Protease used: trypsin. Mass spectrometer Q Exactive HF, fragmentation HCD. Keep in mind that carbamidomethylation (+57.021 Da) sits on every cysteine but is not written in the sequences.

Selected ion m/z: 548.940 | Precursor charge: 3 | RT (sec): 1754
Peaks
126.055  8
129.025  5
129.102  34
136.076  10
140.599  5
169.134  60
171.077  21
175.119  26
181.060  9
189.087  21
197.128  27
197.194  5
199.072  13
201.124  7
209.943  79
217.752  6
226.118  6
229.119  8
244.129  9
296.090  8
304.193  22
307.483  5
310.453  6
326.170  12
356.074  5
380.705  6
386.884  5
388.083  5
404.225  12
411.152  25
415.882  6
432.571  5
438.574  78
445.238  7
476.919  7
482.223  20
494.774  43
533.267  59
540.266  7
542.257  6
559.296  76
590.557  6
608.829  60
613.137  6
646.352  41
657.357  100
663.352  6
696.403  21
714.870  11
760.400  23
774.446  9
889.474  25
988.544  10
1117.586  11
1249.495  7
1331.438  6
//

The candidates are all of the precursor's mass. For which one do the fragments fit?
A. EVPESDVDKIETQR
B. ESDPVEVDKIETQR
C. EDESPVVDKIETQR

B = ESDPVEVDKIETQR.

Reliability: almost certain
Ions assigned: internal PV-CO = 169.134; y1 = 175.119; a2 = 189.087; internal PV = 197.128; b2-H2O = 199.072; internal VE-CO = 201.124; internal VE = 229.119; internal DK = 244.129; internal PVE = 326.170; y3 = 404.225; b4-H2O = 411.152; y11^3 = 438.574; y7^2 = 445.238; y12^3 = 476.919; y8^2 = 494.774; y4 = 533.267; internal PVEVD = 540.266; y9^2 = 559.296; y10^2 = 608.829; y5 = 646.352; y11^2 = 657.357; y12^2 = 714.870; y6 = 774.446; y7 = 889.474; y8 = 988.544; y9 = 1117.586